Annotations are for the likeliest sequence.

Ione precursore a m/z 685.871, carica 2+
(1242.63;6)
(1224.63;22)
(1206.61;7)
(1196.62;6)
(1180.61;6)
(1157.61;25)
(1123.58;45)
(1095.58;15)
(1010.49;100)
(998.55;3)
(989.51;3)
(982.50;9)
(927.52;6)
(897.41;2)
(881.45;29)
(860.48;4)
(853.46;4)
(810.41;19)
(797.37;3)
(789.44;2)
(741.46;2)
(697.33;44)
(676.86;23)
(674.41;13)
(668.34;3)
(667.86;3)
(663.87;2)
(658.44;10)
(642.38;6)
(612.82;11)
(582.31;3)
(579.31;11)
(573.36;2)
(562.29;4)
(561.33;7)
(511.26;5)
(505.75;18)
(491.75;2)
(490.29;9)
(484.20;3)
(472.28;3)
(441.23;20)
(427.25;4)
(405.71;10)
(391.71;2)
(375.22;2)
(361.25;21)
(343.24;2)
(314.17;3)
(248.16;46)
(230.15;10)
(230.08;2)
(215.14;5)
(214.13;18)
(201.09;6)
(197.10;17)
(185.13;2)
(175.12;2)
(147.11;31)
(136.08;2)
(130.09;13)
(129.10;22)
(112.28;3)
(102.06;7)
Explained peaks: 102.06 Imm-E, 129.10 y1-H2O, 130.09 y1-NH3, 147.11 y1, 185.13 internal-IA, 197.10 b2-NH3, 201.09 internal-AE, 214.13 b2, 215.14 internal-LT, 230.15 y2-H2O, 248.16 y2, 314.17 internal-IAE, 343.24 y3-H2O, 361.25 y3, 405.71 b8(2+), 441.23 b9(2+), 472.28 y4-H2O, 484.20 internal-PAEAD, 490.29 y4, 505.75 b10(2+), 511.26 b5, 561.33 y5, 562.29 b11(2+), 579.31 y11(2+), 582.31 b6, 612.82 b12(2+), 674.41 y6, 676.86 prec-H2O(2+), 697.33 b7, 789.44 y7, 810.41 b8, 853.46 a9, 860.48 y8, 881.45 b9, 982.50 a10, 989.51 y9, 1010.49 b10, 1095.58 a11, 1123.58 b11, 1157.61 y11, 1196.62 a12, 1206.61 b12-H2O, 1224.63 b12
Assignment: GRPAEADIAELTK (prob. 99%)
Mods: none
Formula: C58H99N17O21
Theoretical neutral mass: 1369.7201 Da
Share of listed intensity explained: 90%
Bonds covered: 10 of 12
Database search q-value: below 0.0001
Measured neutral mass: 1369.727 Da
Order not shown by the fragments: G1-R2, P3-A4
Looks chimeric with: GGDGSAGEVPVALDK [z=2] - 230.08 b3, 375.22 y3, 642.38 y6, 927.52 y9, 998.55 y10

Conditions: The study covers Nitratidesulfovibrio vulgaris str. Hildenborough and Methanococcus maripaludis S2. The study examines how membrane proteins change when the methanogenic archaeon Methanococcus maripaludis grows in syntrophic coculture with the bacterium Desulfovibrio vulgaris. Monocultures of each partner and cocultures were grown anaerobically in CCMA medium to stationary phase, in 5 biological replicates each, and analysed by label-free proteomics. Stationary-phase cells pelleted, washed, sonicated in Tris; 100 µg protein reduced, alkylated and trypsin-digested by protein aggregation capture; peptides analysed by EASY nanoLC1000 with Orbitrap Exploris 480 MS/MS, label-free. Experimental condition: material: whole cells; medium: CCMA medium, anaerobic, 37 °C; time: stationary phase. Protease: trypsin. Setup: Orbitrap Exploris 480, HCD.